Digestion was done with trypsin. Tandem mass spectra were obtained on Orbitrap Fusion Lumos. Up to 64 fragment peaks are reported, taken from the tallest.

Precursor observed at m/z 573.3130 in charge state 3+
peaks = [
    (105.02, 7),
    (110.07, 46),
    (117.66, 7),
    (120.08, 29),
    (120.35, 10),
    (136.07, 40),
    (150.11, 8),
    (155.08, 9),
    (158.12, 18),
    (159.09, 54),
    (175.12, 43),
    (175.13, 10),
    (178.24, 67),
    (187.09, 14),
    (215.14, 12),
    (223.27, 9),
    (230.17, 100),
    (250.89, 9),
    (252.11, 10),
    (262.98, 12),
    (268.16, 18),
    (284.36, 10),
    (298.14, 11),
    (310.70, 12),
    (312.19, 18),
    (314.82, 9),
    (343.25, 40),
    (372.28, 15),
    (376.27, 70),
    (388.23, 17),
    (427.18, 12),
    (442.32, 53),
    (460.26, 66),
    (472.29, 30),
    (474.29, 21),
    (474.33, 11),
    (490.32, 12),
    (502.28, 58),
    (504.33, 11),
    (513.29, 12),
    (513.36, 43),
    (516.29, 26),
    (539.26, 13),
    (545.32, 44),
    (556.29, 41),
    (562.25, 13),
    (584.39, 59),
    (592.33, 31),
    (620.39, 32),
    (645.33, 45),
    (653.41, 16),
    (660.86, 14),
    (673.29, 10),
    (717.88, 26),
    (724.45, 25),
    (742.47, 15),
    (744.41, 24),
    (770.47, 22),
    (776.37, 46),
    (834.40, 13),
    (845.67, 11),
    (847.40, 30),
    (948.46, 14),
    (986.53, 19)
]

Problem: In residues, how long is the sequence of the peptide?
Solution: Residues: 13.

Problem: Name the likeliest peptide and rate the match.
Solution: (tmt)-IVAAWTAMEQVNR (confidence 0.99)

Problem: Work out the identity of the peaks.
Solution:
159.09  W immonium
175.12  y(1)
230.17  tag ion
343.25  b(1)
388.23  y(3)
442.32  b(2)
513.36  b(3)
516.29  y(4)
584.39  b(4)
645.33  y(5)
770.47  b(5)
776.37  y(6)
847.40  y(7)
948.46  y(8)

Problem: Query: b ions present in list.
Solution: b1, b2, b3, b4 and b5.

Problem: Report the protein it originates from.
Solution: phytanoyl-CoA dioxygenase (PHYH, A0ABI7XLN2), residues 189 to 201.

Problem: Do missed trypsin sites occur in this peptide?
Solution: No site was missed.